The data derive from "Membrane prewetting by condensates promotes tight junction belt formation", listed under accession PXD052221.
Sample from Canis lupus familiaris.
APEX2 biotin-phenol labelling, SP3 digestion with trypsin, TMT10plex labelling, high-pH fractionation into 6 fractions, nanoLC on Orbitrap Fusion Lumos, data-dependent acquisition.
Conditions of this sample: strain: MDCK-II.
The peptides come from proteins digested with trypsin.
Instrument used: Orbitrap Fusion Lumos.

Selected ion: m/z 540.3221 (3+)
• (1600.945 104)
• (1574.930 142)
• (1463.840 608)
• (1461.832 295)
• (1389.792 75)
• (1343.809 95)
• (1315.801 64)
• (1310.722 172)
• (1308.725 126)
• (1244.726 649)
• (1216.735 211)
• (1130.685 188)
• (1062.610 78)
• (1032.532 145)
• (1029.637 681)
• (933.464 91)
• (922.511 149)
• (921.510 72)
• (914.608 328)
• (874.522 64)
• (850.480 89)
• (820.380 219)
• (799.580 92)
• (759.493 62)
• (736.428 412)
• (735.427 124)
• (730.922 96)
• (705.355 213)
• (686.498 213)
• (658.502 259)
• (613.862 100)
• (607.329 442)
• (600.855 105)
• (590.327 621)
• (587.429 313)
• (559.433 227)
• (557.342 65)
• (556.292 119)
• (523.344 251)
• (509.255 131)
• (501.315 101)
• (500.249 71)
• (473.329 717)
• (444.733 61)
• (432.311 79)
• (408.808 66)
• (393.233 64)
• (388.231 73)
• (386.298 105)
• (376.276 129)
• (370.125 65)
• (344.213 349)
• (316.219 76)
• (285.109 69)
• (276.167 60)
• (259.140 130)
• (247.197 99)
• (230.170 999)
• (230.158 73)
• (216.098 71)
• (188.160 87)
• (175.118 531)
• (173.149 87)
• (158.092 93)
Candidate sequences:
1. [TMT6plex]-K[TMT6plex]VIDDTNVTR - 0.99
Modifications: a TMT 6/10/11-plex tag on the N-terminus and a TMT 6/10/11-plex tag on K1; Formula: C64[13C]8H125N17[15N]2O22; Theoretical neutral mass: 1617.9456 Da; Precursor error: -0.7 ppm; Matched intensity: 50%; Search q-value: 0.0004; Neutral mass: 1617.944 Da
Peaks accounted for: 158.092 = y1-NH3, 175.118 = y1, 216.098 = int(TN), 230.170 = whole tag, 259.140 = y2-NH3, 276.167 = y2, 559.433 = a1, 587.429 = b1, 590.327 = y5, 613.862 = b7-H2O^2+, 658.502 = a2, 686.498 = b2, 705.355 = y6, 799.580 = b3, 820.380 = y7, 914.608 = b4, 933.464 = y8, 1029.637 = b5, 1032.532 = y9, 1130.685 = b6, 1216.735 = a7, 1244.726 = b7